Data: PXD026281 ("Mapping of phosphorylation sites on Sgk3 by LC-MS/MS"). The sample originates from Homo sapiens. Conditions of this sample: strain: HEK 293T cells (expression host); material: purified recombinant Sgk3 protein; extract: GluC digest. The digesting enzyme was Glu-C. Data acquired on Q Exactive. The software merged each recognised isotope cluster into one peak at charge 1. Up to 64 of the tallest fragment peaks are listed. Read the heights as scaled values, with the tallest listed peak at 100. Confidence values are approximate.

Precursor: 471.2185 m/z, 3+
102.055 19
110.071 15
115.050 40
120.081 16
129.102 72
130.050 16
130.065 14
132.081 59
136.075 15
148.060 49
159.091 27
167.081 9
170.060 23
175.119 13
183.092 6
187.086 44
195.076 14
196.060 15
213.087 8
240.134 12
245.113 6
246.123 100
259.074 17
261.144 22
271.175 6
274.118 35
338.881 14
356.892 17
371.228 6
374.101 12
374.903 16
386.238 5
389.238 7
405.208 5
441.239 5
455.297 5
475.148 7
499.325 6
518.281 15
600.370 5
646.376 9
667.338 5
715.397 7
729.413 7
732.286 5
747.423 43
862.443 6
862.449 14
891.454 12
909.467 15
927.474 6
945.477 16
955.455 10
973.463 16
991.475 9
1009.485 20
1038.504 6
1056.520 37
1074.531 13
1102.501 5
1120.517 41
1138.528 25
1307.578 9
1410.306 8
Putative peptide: SWEM(+15.99)DTKEKLE
Chance of being right: 99%
Mods: oxidation on M4
Formula: C60H94N14O23S
Monoisotopic mass: 1410.6337 Da
Error: -0.0 ppm
Backbone bonds with an ion: 9 of 10
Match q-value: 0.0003
Protein's organism: Homo sapiens
Measured neutral mass: 1410.634 Da
Peak identities: 102.06 -> immonium E, 130.05 -> y1-18, 148.06 -> y1, 159.09 -> immonium W, 246.12 -> a2, 261.14 -> y2, 274.12 -> b2, 371.23 -> y3-18, 386.24 -> int(KEK), 389.24 -> y3, 499.33 -> int(KEKL), 518.28 -> y4, 646.38 -> y5, 729.41 -> y6-18, 747.42 -> y6, 862.45 -> y7, 991.48 -> y8-18, 1009.49 -> y8, 1074.53 -> y9-64, 1120.52 -> y9-18, 1138.53 -> y9, 1307.58 -> y10-17